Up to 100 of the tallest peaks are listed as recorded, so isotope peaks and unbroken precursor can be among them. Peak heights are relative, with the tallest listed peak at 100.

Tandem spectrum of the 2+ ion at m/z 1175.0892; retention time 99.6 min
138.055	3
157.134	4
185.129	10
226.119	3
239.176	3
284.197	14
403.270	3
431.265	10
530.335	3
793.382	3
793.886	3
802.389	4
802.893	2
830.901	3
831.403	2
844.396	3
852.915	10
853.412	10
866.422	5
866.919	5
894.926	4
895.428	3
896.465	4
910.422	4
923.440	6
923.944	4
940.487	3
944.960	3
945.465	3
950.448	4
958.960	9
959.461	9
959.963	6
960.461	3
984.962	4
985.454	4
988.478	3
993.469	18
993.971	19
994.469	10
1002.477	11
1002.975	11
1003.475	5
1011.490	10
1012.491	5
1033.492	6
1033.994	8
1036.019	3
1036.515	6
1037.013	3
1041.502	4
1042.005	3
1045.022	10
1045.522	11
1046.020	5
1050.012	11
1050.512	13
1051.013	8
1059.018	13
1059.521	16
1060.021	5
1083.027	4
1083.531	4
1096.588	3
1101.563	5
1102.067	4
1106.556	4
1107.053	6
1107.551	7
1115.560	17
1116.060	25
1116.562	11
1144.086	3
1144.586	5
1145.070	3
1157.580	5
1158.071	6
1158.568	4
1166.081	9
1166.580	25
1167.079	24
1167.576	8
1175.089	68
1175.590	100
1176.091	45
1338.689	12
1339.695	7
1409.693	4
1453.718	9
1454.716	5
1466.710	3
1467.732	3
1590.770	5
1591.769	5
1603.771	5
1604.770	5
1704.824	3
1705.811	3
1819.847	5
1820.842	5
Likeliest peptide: ALVFVDNHDNQRGHGAGGASILT - almost certain, 99%
Monoisotopic mass: 2348.1622 Da; Observed mass: 2348.164 Da
Assignments:
mz,ion
1175.590,precursor(2+) M+1
1175.089,precursor(2+)
1176.091,precursor(2+) M+2
1166.580,precursor-NH3(2+)
1116.060,b22(2+) M+1
1167.079,precursor-NH3(2+) M+1
1115.560,b22(2+)
1059.521,b21(2+) M+1
284.197,b3
1059.018,b21(2+)
1050.512,b21-H2O(2+) M+1
1338.689,y14
1116.562,b22(2+) M+2
1050.012,b21-H2O(2+)
1002.477,b20(2+)
1002.975,b20(2+) M+1
852.915,y17(2+)
1011.490,b9
431.265,b4
185.129,b2
853.412,y17(2+) M+1
1166.081,precursor-H2O(2+)
958.960,b19(2+)
1453.718,y15
959.461,b19(2+) M+1
1167.576,precursor-NH3(2+) M+2
1051.013,b21-H2O(2+) M+2
1033.994,y20(2+) M+1
1107.551,b22-NH3(2+) M+1
1339.695,y14 M+1
1107.053,b22-NH3(2+)
923.440,b18(2+)
1033.492,y20(2+)
959.963,b19(2+) M+2
1819.847,y18
1012.491,b9 M+1
1060.021,b21(2+) M+2
1603.771,b14
866.422,b16(2+)
1604.770,b14 M+1
866.919,b16(2+) M+1
1820.842,y18 M+1
1590.770,y16
1454.716,y15 M+1
1591.769,y16 M+1
1003.475,b20(2+) M+2
157.134,a2
1409.693,b12
1083.531,y21(2+) M+1
923.944,b18(2+) M+1
950.448,b19-NH3(2+)
896.465,b8
910.422,y18(2+)
802.389,b14(2+)
894.926,b17(2+)
1106.556,b22-H2O(2+)
1083.027,y21(2+)
1096.588,y12
1704.824,y17
830.901,b15(2+)
895.428,b17(2+) M+1
403.270,a4
793.382,b14-H2O(2+)
844.396,y17-NH3(2+)
793.886,b14-H2O(2+) M+1
940.487,y11
530.335,b5
1466.710,b13
960.461,b19(2+) M+3
831.403,b15(2+) M+1
802.893,b14(2+) M+1

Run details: The sample derives from Homo sapiens. Method used for fragmentation: HCD.